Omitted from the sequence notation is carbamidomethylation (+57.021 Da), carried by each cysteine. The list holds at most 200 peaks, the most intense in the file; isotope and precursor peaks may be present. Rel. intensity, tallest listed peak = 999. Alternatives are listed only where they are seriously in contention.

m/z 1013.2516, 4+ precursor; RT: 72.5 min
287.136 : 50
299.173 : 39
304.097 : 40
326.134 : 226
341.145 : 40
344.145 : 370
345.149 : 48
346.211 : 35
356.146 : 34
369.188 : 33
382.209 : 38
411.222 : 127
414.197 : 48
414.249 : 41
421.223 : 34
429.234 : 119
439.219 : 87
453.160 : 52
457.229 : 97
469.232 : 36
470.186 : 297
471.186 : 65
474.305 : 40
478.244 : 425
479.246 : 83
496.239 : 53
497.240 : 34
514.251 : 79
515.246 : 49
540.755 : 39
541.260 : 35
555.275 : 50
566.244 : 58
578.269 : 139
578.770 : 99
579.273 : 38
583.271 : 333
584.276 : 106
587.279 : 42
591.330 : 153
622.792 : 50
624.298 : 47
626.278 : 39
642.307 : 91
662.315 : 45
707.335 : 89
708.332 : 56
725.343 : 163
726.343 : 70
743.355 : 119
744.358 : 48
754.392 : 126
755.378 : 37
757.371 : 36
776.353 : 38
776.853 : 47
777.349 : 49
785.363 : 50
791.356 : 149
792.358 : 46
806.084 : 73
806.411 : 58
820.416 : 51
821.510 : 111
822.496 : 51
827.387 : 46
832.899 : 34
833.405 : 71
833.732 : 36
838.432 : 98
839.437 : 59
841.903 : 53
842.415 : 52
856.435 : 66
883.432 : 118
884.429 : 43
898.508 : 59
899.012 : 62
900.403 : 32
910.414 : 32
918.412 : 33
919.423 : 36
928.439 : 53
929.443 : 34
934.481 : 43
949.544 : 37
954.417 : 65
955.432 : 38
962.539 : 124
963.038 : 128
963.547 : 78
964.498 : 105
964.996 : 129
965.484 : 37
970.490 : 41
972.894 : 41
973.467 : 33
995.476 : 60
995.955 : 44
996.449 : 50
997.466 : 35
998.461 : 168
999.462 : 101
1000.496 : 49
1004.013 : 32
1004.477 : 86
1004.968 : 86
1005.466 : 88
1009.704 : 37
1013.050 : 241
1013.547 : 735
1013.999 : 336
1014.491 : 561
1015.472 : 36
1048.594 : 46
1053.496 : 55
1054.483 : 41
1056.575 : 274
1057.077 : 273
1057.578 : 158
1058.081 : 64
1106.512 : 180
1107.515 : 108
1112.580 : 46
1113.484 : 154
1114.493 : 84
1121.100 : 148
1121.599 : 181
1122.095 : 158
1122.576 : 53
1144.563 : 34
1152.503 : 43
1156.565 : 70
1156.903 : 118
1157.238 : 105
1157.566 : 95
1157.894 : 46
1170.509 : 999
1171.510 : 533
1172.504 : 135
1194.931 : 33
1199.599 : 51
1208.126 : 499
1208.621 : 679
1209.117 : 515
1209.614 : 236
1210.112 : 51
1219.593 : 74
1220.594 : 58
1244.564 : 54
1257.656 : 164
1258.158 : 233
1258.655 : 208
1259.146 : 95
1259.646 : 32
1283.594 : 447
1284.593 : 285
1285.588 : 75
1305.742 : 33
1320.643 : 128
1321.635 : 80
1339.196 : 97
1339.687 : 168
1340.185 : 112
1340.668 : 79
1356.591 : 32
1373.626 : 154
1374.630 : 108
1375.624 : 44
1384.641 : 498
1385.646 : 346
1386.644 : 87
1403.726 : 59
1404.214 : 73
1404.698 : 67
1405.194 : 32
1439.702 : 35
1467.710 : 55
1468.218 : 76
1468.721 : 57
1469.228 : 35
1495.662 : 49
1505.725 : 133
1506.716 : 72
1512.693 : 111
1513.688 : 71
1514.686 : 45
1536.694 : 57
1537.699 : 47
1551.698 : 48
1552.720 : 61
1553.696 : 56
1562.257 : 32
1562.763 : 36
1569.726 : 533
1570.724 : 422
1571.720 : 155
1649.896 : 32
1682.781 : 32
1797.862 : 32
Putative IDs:
1) NPEEIPFTSTGAEYVCE[Methyl]STGAFLTEEKVQPHLKAGAK, 0.70
2) NPEEIPFTSTGAEYVCESTGAFLTEEK[Methyl]VQPHLKAGAK, 0.15
Organism: Ectocarpus siliculosus
Peak labels for the first candidate: 341.145 b3 | 346.211 y4 | 356.146 internal PEE | 453.160 b4-NH3 | 469.232 internal PEEI | 470.186 b4 | 471.186 b4 iso1 | 474.305 y5 | 555.275 a5 | 566.244 b5-NH3 | 583.271 b5 | 584.276 b5 iso1 | 662.315 b6-H2O | 821.510 y8 | 827.387 b7 | 898.508 y16 2+ | 899.012 y16 2+ iso1 | 910.414 b8-H2O | 928.439 b8 | 929.443 b8 iso1 | 949.544 y9 | 962.539 y18 2+ | 963.038 y18 2+ iso1 | 963.547 y18 2+ iso2 | 997.466 b9-H2O | 998.461 b9-NH3 | 999.462 b9-NH3 iso1 | 1015.472 b9 | 1056.575 y20 2+ | 1057.077 y20 2+ iso1 | 1057.578 y20 2+ iso2 | 1058.081 y20 2+ iso3 | 1156.565 y32 3+ | 1156.903 y32 3+ iso1 | 1157.238 y32 3+ iso2 | 1157.566 y32 3+ iso3 | 1199.599 y22-NH3 2+ | 1208.126 y22 2+ | 1208.621 y22 2+ iso1 | 1209.117 y22 2+ iso2 | 1209.614 y22 2+ iso3 | 1244.564 b12 | 1257.656 y23 2+ | 1258.158 y23 2+ iso1 | 1258.655 y23 2+ iso2 | 1259.146 y23 2+ iso3 | 1305.742 y12 | 1339.196 y24 2+ | 1339.687 y24 2+ iso1 | 1340.185 y24 2+ iso2 | 1356.591 b13-NH3 | 1373.626 b13 | 1374.630 b13 iso1 | 1375.624 b13 iso2 | 1403.726 y25 2+ | 1467.710 y27 2+ | 1468.218 y27 2+ iso1 | 1468.721 y27 2+ iso2 | 1469.228 y27 2+ iso3 | 1536.694 b14 | 1537.699 b14 iso1
Likely also present: EVDIGQTLGDDEYIGM[Oxidation]VR, 2+, precursor 1013.47. Ions: 344.145 b3 | 421.223 y3 | 457.229 b4 | 478.244 y4 | 514.251 b5 | 591.330 y5 | 642.307 b6 | 743.355 b7 | 754.392 y6 | 883.432 y7 | 1113.484 y9 | 1170.509 y10 | 1283.594 y11 | 1384.641 y12 | 1512.693 y13 | 1569.726 y14

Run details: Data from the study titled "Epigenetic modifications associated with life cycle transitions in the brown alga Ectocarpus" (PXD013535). The sample under study is from Ectocarpus siliculosus. The sample: strain: Ec32; material: histones from isolated nuclei; extract: acid-extracted histones, SDS-PAGE gel band, protease digest. The digest was prepared with trypsin. Instrument: Q Exactive HF-X, HCD.